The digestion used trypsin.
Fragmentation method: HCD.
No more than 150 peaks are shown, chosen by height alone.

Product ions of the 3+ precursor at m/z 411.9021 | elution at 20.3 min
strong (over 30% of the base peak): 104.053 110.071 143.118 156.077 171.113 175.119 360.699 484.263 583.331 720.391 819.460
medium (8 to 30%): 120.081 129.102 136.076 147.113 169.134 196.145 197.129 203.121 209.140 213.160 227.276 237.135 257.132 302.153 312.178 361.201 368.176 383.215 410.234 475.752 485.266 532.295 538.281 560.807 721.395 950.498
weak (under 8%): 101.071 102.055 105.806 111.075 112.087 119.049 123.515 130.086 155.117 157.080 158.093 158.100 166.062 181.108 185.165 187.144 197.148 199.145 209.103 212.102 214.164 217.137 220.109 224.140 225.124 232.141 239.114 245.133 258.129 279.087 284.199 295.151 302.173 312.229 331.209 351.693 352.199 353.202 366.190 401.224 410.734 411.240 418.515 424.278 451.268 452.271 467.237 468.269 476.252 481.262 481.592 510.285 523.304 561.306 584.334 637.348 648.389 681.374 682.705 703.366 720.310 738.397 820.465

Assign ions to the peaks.
110.071 [immonium H]; 720.391 [y6+]; 583.331 [y5+]; 360.699 [y6++]; 484.263 [y4+]; 104.053 [immonium M]; 175.119 [y1+]; 143.118 [a2+]; 819.460 [y7+]; 171.113 [b2+]; 302.153 [int. GLM]; 237.135 [int. VH]; 209.140 [int. VH-CO]; 560.807 [y10++]; 410.234 [y7++]; 475.752 [y8++]; 361.201 [y6++ isotope]; 721.395 [y6+ isotope]; 368.176 [int. MVH]; 383.215 [y3+]; 532.295 [y9++]; 950.498 [y8+]; 312.178 [y2+]; 485.266 [y4+ isotope]; 584.334 [y5+ isotope]; 217.137 [int. LM-CO]; 351.693 [y6-H2O++]; 467.237 [y4-NH3+]; 410.734 [y7++ isotope]; 561.306 [y10++ isotope]; 401.224 [y7-H2O++]; 245.133 [int. LM]; 295.151 [y2-NH3+]; 820.465 [y7+ isotope]; 703.366 [y6-NH3+]; 366.190 [y3-NH3+]; 112.087 [immonium R-NH3]; 209.103 [int. AH]; 111.075 [immonium H isotope]; 181.108 [int. AH-CO]; 284.199 [b3+]; 476.252 [y8++ isotope]; 481.262 [int. LMVH]; 158.093 [y1-NH3+]

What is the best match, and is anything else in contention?
LGLMVHVTAHR
Confidence in the match: 99%
Competing matches: none in contention